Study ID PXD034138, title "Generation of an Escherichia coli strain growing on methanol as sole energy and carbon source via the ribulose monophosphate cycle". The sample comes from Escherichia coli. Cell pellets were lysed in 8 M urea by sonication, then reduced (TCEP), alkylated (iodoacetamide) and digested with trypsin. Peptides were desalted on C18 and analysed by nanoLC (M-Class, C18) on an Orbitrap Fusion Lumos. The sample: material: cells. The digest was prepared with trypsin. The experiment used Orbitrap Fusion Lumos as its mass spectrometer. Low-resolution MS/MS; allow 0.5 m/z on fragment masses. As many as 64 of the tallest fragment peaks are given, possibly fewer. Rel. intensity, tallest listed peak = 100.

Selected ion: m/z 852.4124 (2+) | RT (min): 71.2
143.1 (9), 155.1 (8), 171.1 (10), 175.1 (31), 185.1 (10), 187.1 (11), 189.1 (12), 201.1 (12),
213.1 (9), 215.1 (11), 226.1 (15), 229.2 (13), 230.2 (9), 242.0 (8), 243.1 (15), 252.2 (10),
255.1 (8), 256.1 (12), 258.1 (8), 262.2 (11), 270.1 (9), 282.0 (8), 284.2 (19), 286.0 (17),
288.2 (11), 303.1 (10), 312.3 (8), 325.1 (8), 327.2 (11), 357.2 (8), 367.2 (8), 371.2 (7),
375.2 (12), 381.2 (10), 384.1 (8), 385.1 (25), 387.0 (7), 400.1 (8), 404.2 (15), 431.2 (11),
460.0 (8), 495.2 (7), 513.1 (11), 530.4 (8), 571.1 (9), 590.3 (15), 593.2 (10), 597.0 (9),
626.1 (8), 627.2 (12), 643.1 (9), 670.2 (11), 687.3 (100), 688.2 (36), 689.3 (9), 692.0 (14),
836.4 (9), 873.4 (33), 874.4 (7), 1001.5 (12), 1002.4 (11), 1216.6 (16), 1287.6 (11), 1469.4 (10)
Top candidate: MGLDATNKWPGETQR (0.99)
PTMs: none; Precursor mass error: +0.3 ppm; Observed mass: 1702.810 Da
Peak assignments:
143.1 (9) "?", 155.1 (8) "?", 171.1 (10) "b2-H2O", 175.1 (31) "y1", 185.1 (10) "?", 187.1 (11) "?", 189.1 (12) "b2", 201.1 (12) "?",
213.1 (9) "?", 215.1 (11) "?", 226.1 (15) "?", 229.2 (13) "?", 230.2 (9) "?", 242.0 (8) "?", 243.1 (15) "?", 252.2 (10) "?",
255.1 (8) "?", 256.1 (12) "?", 258.1 (8) "?", 262.2 (11) "?", 270.1 (9) "?", 282.0 (8) "?", 284.2 (19) "b3-H2O", 286.0 (17) "?",
288.2 (11) "?", 303.1 (10) "y2", 312.3 (8) "?", 325.1 (8) "?", 327.2 (11) "?", 357.2 (8) "?", 367.2 (8) "?", 371.2 (7) "?",
375.2 (12) "?", 381.2 (10) "?", 384.1 (8) "?", 385.1 (25) "?", 387.0 (7) "?", 400.1 (8) "b4-NH3", 404.2 (15) "y3", 431.2 (11) "?",
460.0 (8) "?", 495.2 (7) "?", 513.1 (11) "?", 530.4 (8) "?", 571.1 (9) "?", 590.3 (15) "y5", 593.2 (10) "?", 597.0 (9) "?",
626.1 (8) "?", 627.2 (12) "?", 643.1 (9) "?", 670.2 (11) "y6-NH3", 687.3 (100) "y6", 688.2 (36) "y6+i", 689.3 (9) "?", 692.0 (14) "?",
836.4 (9) "?", 873.4 (33) "y7", 874.4 (7) "y7+i", 1001.5 (12) "y8", 1002.4 (11) "?", 1216.6 (16) "y10", 1287.6 (11) "y11", 1469.4 (10) "?"